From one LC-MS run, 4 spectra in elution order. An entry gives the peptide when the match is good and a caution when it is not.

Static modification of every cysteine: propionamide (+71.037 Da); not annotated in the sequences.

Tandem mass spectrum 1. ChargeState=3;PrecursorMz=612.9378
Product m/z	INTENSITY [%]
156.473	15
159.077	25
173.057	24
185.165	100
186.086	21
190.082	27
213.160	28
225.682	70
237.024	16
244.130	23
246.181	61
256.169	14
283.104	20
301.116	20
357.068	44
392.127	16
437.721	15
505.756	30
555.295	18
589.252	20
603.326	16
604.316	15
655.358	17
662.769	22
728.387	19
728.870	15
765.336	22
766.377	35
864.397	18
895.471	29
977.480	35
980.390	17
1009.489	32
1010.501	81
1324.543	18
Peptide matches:
#1 DGQVINETSQHHDDLE: 0.70
Marked peaks: 173.057 b(2), 283.104 b(3)-18, 301.116 b(3), 662.769 y(11)(2+), 980.390 y(8), 1324.543 y(11)

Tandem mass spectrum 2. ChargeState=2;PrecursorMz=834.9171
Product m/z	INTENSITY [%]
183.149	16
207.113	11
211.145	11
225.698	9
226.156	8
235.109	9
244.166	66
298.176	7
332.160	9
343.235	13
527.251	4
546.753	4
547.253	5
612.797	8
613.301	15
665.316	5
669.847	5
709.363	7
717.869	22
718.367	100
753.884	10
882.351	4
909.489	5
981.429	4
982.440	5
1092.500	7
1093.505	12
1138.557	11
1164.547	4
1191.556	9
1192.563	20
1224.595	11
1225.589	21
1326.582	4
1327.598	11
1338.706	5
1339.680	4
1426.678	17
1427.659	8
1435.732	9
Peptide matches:
#1 YAPISGGDHAEIDVPK: 0.90
Error: +2.5 ppm
Protein's organism: Mus musculus
Marked peaks: 207.113 a(2), 226.156 y(2)-18, 235.109 b(2), 244.166 y(2), 298.176 internal PIS, 332.160 b(3), 343.235 y(3), 527.251 internal PISGGD, 612.797 y(12)(2+), 709.363 y(14)-17(2+), 717.869 y(14)(2+), 1224.595 y(12), 1326.582 b(13)

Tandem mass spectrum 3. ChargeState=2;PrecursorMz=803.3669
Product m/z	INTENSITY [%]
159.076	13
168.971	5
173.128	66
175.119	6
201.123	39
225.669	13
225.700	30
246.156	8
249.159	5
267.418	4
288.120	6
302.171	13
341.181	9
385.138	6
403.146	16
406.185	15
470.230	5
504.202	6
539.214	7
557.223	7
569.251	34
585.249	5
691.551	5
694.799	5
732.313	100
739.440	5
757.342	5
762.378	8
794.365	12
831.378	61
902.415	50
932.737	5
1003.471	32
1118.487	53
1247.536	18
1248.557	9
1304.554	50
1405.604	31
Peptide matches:
#1 SLASEDSAVYYCAR: 0.90
Error: +3.2 ppm
Marked peaks: 173.128 a(2), 175.119 y(1), 201.123 b(2), 246.156 y(2), 288.120 internal ASE, 341.181 b(4)-18, 403.146 internal ASED, 585.249 b(6)-18, 694.799 y(12)-17(2+), 794.365 parent-18(2+), 1003.471 y(8), 1118.487 y(9), 1247.536 y(10), 1405.604 y(12)

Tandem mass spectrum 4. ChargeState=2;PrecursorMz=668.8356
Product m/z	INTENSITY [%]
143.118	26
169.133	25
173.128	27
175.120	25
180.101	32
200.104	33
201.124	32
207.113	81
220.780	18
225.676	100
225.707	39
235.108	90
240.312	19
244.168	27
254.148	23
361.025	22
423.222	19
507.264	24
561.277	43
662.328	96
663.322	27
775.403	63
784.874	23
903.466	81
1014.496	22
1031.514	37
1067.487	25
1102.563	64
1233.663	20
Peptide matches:
#1 AYAQQLTEWAR: 0.99
Error: -0.4 ppm
Protein's organism: Mus musculus
Marked peaks: 175.120 y(1), 200.104 internal AQ, 207.113 a(2), 235.108 b(2), 507.264 y(8)-18(2+), 561.277 y(4), 662.328 y(5), 775.403 y(6), 903.466 y(7), 1014.496 y(8)-17, 1031.514 y(8), 1102.563 y(9)

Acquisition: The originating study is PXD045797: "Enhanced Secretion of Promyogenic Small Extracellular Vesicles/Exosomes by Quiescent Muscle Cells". Species: Mus musculus. The study asks how small extracellular vesicles (exosomes) secreted by C2C12 muscle cells differ between cell states: proliferating myoblasts, quiescent (G0) myoblasts and differentiated myotubes. Exosomes were purified by ultracentrifugation and profiled by LC-MS/MS proteomics. Recorded for this sample: strain: C2C12A2 myoblast subclone; material: small extracellular vesicles (exosomes) from culture supernatant; extract: ultracentrifugation exosome pellet, SDS-PAGE in-gel trypsin digest. The peptides result from digestion with trypsin. The spectra come from Orbitrap Exploris 240, and fragmentation was by HCD.